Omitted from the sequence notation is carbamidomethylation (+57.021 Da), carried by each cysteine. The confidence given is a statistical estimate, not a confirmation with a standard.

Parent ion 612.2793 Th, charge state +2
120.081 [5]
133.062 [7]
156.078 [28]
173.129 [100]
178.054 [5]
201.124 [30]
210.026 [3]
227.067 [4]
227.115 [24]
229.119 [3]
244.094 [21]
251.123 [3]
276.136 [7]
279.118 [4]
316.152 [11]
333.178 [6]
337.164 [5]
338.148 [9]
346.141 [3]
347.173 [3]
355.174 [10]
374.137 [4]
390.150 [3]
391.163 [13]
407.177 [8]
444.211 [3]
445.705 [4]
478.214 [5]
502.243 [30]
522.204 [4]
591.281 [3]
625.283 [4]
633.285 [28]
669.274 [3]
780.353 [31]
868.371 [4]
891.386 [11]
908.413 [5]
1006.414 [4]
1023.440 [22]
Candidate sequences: {"SLDQFMFQAH": "almost certain"}
Error: -0.0 ppm; Bonds covered: 8 of 9; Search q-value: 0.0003; Source protein: Putative hydroxylamine oxidoreductase hao (hao_2, A0A2C9CG41); Location: 393-402; Organism: Kuenenia stuttgartiensis
Matched peaks:
y1 156.078
y2 227.115
y3 355.174
y4 502.243
y5 633.285
y6 780.353
y7 908.413
y8 1023.440
b2 201.124
b3 316.152
b4 444.211
b5 591.281
y3-H2O 337.164
y3-NH3 338.148
y7-NH3 891.386
y8-NH3 1006.414
a2 173.129
internal LD 229.119
internal DQ 244.094
internal FM-CO 251.123
internal QF 276.136
internal FM 279.118
internal FQA 347.173
internal DQF 391.163
internal QFM 407.177
internal MFQA 478.214
internal DQFM 522.204
imm F 120.081

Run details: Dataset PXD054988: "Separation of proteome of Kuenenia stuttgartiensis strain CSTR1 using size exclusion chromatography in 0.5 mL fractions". The sample was sourced from Candidatus Kuenenia stuttgartensis. Sample conditions: run type: fraction series; strain: CSTR1; material: cell extract; extract: size exclusion fraction F3 (0.5 mL); fraction: F3. Protease used: trypsin. The measurements used Orbitrap Fusion as the mass spectrometer and HCD for fragmentation.